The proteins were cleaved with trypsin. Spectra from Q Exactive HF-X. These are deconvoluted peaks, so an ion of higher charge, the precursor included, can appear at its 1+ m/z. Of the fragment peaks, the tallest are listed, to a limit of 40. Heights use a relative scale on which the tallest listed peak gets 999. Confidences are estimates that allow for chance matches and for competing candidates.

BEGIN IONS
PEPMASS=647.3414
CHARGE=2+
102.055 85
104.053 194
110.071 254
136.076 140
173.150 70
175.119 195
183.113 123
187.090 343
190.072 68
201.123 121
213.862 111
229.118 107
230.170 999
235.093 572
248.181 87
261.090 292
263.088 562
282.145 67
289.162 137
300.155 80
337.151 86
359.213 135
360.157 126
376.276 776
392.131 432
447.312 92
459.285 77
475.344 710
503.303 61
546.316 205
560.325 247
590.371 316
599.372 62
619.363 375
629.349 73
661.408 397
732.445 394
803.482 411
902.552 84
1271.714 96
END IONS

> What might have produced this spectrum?
MMEVAAADVK(tmt) - 99%

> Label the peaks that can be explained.
230.170	intact tag
376.276	y1
475.344	y2
235.093	a2
263.088	b2
392.131	b3
803.482	y6
661.408	y4
732.445	y5
590.371	y3
261.090	internal-ME
104.053	immonium M
360.157	internal-MEV
201.123	internal-EV-CO
229.118	internal-EV
102.055	immonium E
902.552	y7
300.155	internal-EVA
282.145	internal-EVA-H2O

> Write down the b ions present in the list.
b2 and b3.

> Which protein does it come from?
Cytosolic non-specific dipeptidase (CNDP2, Q96KP4), residues 44 to 53.

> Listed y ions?
y1, y2, y3, y4, y5, y6 and y7.

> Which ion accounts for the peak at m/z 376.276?
m/z 376.276 is due to y1, that is, the last residue (K), charge 1+.